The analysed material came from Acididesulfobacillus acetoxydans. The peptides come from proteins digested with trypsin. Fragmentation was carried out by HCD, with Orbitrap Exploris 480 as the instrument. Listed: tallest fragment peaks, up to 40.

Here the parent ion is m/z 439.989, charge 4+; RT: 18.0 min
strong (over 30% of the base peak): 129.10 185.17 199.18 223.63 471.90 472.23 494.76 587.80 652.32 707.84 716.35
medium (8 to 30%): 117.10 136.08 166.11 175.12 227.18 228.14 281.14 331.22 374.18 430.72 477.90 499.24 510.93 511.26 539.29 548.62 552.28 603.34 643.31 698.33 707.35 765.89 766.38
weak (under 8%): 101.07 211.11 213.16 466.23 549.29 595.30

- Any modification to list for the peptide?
  No modifications to list.

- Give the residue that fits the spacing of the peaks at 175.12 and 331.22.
  The gap comes to 156.10. The residue that fits is arginine (R), residue mass 156.10.

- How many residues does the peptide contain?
  Number of residues: 15.

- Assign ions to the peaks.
  175.12 (y1), 331.22 (y2), 166.11 (y2++), 223.63 (y3++), 281.14 (y4++), 374.18 (y6++), 430.72 (y7++), 494.76 (y8++), 552.28 (y9++), 587.80 (y10++), 652.32 (y11++), 716.35 (y12++), 477.90 (y12+++), 765.89 (y13++), 510.93 (y13+++), 548.62 (y14+++), 227.18 (b2), 643.31 (y11-H2O++), 707.35 (y12-H2O++), 707.84 (y12-NH3++), 199.18 (a2), 185.17 (internal LV-CO), 213.16 (internal LV), 228.14 (internal VQ), 101.07 (imm. Q)

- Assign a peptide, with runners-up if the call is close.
  LLVQEADKIADDDRR [99%]

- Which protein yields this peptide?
  Methylthioribose-1-phosphate isomerase (mtnA, A0A8S0X6P2), residues 118 to 132.

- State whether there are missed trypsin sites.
  missed=2; after K8 and R14.

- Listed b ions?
  b2.

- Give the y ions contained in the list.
  y1, y2, y3, y4, y6, y7, y8, y9, y10, y11, y12, y13 and y14.